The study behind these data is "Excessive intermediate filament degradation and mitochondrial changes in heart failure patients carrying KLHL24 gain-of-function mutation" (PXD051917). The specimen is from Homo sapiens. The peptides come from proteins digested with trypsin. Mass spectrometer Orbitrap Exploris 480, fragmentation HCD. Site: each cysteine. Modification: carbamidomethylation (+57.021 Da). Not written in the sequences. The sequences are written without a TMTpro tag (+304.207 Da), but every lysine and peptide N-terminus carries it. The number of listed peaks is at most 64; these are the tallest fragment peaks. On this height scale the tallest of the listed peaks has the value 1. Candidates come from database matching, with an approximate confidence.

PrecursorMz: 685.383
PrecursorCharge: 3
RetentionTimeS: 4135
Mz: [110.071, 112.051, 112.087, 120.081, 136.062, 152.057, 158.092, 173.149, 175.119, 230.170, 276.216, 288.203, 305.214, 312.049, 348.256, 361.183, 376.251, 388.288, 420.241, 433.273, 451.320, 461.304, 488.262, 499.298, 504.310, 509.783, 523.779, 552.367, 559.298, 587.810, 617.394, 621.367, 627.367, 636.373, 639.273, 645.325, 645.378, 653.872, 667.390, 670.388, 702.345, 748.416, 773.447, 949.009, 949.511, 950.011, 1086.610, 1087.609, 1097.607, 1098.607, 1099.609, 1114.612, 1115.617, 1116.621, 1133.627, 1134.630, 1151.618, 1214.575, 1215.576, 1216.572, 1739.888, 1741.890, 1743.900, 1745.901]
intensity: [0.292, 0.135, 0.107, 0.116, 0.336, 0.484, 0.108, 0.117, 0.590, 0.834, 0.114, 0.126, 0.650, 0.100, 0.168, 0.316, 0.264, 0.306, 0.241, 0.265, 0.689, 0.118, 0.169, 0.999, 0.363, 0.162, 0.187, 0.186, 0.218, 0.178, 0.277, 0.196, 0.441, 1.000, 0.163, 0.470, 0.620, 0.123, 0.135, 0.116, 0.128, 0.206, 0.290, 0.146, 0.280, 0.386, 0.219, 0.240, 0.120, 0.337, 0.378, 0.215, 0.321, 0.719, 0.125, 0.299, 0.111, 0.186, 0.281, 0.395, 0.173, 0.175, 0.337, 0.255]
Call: QVTDLEAEREQK
ID confidence: good
Lower-ranked matches: none
Modifications: only the fixed ones | Molecular formula: C75[13C]14H150N20[15N]4O30 | Calculated mass: 2053.1301 Da | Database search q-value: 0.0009 | Protein match: TNFAIP3-interacting protein 1 (TNIP1, Q15025) | Taxon: Homo sapiens | Measured neutral mass: 2053.127 Da | Residues the ladder does not order: V2-D4, L5-Q11
Fragment assignments: 112.087 -> immonium R-NH3 | 305.214 -> cleaved tag | 433.273 -> b1 | 451.320 -> y1 | 653.872 -> y8 2+ | 748.416 -> b4